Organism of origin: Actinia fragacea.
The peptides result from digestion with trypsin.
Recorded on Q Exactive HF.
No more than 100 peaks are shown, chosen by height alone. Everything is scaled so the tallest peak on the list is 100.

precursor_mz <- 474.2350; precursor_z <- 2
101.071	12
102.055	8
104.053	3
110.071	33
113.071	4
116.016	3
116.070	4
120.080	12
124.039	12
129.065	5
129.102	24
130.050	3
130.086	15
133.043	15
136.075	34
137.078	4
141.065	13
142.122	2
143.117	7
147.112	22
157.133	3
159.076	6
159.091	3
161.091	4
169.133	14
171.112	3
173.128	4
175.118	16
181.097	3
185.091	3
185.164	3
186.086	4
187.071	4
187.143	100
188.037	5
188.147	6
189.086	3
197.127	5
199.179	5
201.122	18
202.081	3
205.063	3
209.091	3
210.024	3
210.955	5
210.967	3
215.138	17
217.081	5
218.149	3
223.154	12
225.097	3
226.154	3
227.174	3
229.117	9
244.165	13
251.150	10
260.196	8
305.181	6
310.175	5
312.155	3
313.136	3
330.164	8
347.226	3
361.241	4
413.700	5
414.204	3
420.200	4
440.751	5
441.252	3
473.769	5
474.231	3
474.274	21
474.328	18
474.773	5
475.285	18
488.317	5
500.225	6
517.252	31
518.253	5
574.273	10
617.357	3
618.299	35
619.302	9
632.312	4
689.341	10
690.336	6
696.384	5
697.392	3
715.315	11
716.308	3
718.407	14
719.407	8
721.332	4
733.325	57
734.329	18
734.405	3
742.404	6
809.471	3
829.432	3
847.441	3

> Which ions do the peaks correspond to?
104.053: imm. M, 175.118: y1, 187.143: a2, 188.147: a2 13C, 197.127: b2-H2O, 215.138: b2, 312.155: b3-H2O, 330.164: b3, 420.200: y3, 474.231: prec^2, 500.225: y4-NH3, 517.252: y4, 518.253: y4 13C, 618.299: y5, 619.302: y5 13C, 715.315: y6-H2O, 733.325: y6, 734.329: y6 13C

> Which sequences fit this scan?
TLDTPMNR (firm, 98%)